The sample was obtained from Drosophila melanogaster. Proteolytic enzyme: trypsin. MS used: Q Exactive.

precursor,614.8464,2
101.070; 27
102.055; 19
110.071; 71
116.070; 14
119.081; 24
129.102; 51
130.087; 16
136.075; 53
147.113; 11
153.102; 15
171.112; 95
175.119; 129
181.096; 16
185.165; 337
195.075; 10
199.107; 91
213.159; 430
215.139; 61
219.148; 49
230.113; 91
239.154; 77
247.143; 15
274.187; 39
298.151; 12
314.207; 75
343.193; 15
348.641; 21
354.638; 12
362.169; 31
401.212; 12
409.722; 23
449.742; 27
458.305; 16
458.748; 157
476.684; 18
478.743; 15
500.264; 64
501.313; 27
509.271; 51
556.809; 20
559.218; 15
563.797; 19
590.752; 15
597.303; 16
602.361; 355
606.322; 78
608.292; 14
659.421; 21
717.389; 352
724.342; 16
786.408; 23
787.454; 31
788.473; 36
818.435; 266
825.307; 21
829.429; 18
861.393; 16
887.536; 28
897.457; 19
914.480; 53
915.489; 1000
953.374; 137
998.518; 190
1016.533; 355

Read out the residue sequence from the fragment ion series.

Neutral mass 1227.678 Da (precursor m/z 614.8464, 2+).

From a start of water plus a proton (19.018), the y ions read from the C-terminal end:
y1 175.119: +156.101 = R
y2 274.187: +99.068 = V
y4 501.313: +227.126 = a mass that would fit A + R, or L/I + N, or Q + V
y5 602.361: +101.048 = T
y6 717.389: +115.028 = perhaps D
y7 818.435: +101.046 = T
y8 915.489: +97.054 = P
y9 1016.533: +101.044 = T
Subtracting the last y ion from MH+: 212.15 = a mass that would fit L/I + V

Beginning at a proton (1.007), read the b ions from the N-terminus:
b2 213.159: +212.152 = a mass that would fit L/I + V
b3 314.207: +101.048 = T

Partial sequence: [gap 212.152]TPT[gap 115.028]T[gap 227.126]VR.

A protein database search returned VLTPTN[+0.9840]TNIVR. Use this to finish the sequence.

212.152: VL, 212.152 by calculation
115.028: N[+0.9840], 115.027 by calculation
227.126: NI, 227.127 by calculation
Whole peptide: calculated 1227.682 Da, measured 1227.678.

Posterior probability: 99%
Explained peaks:
- 171.112: internal TP-28
- 175.119: y1
- 181.096: internal TP-18
- 185.165: a2
- 199.107: internal TP
- 213.159: b2
- 215.139: internal LT
- 274.187: y2
- 314.207: b3
- 401.212: y7-17(2+)
- 409.722: y7(2+)
- 501.313: y4
- 602.361: y5
- 717.389: y6
- 818.435: y7
- 915.489: y8
- 998.518: y9-18
- 1016.533: y9